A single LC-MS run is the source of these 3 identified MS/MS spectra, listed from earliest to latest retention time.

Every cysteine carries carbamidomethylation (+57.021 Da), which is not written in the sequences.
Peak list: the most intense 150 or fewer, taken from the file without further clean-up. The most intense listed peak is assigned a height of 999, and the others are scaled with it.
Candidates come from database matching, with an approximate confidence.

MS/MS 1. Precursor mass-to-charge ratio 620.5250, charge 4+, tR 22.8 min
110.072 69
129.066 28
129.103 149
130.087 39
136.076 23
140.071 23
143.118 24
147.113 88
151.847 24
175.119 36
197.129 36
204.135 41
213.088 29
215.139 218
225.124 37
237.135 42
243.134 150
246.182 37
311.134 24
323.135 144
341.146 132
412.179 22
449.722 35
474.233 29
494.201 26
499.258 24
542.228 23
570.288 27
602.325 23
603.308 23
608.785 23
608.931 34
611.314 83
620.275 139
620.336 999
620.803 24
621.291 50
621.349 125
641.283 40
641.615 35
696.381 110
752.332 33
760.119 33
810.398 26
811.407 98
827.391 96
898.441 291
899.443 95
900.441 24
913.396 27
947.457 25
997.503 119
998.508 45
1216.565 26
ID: ETQAQPPDGDHSPGN[Deamidated]HEQSYVGK
Assignment confidence: 0.85
Other candidates: other [0.15]
Fragment ions: 129.103 y1-H2O+, 341.146 b3-H2O+, 147.113 y1+, 110.072 immonium H, 204.135 y2+, 641.283 y18+++, 130.087 y1-NH3+, 225.124 y4-NH3++, 641.615 y18+++ isotope, 608.931 y17+++, 213.088 b2-H2O+, 474.233 y8++, 810.398 y7+, 1216.565 y11+, 947.457 y8+, 608.785 y11++, 136.076 immonium Y, 412.179 b4-H2O+

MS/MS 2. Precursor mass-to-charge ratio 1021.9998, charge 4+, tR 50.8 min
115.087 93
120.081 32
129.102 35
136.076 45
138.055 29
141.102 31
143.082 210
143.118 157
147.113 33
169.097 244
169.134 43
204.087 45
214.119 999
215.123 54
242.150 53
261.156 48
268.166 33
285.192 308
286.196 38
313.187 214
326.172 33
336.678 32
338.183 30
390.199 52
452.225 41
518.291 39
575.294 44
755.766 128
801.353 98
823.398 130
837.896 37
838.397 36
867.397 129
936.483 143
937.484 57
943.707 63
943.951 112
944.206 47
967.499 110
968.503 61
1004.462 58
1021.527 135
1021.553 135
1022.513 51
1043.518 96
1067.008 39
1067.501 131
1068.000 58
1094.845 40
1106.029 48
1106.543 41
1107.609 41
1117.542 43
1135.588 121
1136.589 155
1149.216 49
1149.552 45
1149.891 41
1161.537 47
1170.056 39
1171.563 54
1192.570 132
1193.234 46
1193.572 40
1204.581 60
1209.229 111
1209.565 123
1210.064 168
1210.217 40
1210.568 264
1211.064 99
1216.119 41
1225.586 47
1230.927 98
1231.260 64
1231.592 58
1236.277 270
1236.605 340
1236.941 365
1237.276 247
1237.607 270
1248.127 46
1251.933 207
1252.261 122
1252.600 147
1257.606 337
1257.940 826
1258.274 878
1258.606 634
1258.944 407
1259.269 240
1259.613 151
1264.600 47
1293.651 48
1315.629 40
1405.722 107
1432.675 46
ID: AAAVPVEFQEHHLSEVQNM[Oxidation]ASEEKLEQVLSSMKENK via the M+2 peak
Assignment confidence: 0.85
Other candidates: other [0.15]
Fragment ions: 214.119 b3+, 1258.274 y32+++ 2nd isotope, 1257.940 y32+++ isotope, 1258.606 y32+++ 3rd isotope, 1257.606 y32+++, 285.192 a4+, 313.187 b4+, 143.082 b2+, 936.483 y8+, 1067.501 b19++, 823.398 y7+, 115.087 a2+, 1068.000 b19++ isotope, 937.484 y8+ isotope, 215.123 b3+ isotope, 242.150 internal AAV, 390.199 y3+, 1149.216 y29+++, 1106.029 y19++, 261.156 y2+, 1149.552 y29+++ isotope, 1149.891 y29+++ 2nd isotope, 1170.056 y20++, 518.291 y4+, 286.196 a4+ isotope, 129.102 y1-H2O+, 268.166 internal AVP, 326.172 internal PVE, 147.113 y1+, 120.081 immonium F, 338.183 internal HLS

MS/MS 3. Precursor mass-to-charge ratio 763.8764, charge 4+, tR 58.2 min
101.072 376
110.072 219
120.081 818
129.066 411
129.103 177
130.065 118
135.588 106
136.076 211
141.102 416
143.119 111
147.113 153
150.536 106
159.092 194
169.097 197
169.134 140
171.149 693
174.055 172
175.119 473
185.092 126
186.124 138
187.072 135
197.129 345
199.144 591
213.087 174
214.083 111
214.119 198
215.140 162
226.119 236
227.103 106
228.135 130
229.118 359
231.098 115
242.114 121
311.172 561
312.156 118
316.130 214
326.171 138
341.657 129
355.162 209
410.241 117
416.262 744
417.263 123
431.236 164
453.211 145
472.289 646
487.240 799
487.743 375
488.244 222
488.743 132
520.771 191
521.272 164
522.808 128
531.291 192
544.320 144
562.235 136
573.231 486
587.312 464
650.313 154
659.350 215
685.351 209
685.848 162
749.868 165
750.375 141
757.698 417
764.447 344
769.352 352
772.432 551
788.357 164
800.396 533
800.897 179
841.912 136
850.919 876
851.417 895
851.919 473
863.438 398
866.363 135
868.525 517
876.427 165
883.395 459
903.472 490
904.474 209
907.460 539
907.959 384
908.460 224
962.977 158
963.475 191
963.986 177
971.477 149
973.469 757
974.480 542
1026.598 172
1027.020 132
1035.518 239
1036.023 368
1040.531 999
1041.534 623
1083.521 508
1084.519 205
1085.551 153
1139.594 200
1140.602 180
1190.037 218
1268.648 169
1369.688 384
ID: WEAGEPVNVGAQLTTETEVHMLQDGIAR via the M+1 peak
Assignment confidence: 0.99
Fragment ions: 1040.531 y9+, 851.417 y15++ isotope, 850.919 y15++, 416.262 y4+, 1041.534 y9+ isotope, 311.172 internal PVN, 772.432 y7+, 907.460 y16++, 800.396 y14++, 903.472 y8+, 573.231 b5+, 175.119 y1+, 851.919 y15++ 2nd isotope, 883.395 b8+, 907.959 y16++ isotope, 1369.688 y12+, 101.072 immonium Q, 1036.023 y19++ isotope, 769.352 b7+, 1035.518 y19++, 908.460 y16++ 2nd isotope, 110.072 immonium H, 659.350 y6+, 316.130 b2+, 904.474 y8+ isotope, 355.162 internal AGEP, 685.351 y12++, 1139.594 y10+, 159.092 immonium W, 531.291 y5+, 520.771 y9++, 963.475 y17-NH3++ isotope, 1140.602 y10+ isotope, 800.897 y14++ isotope, 1268.648 y11+, 749.868 y13++, 521.272 y9++ isotope, 685.848 y12++ isotope, 962.977 y17-NH3++, 750.375 y13++ isotope, 326.171 internal EPV, 841.912 y15-H2O++, 866.363 b8-NH3+, 228.135 internal VGA, 417.263 y4+ isotope, 410.241 internal PVNV

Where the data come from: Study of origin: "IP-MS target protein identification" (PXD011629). Sample details: material: SDS-PAGE gel band of immunoprecipitate; treatment: immunoprecipitation with monoclonal antibody; extract: antibody pull-down, in-gel digest. Proteins were subjected to digestion with trypsin. Dissociation method: HCD.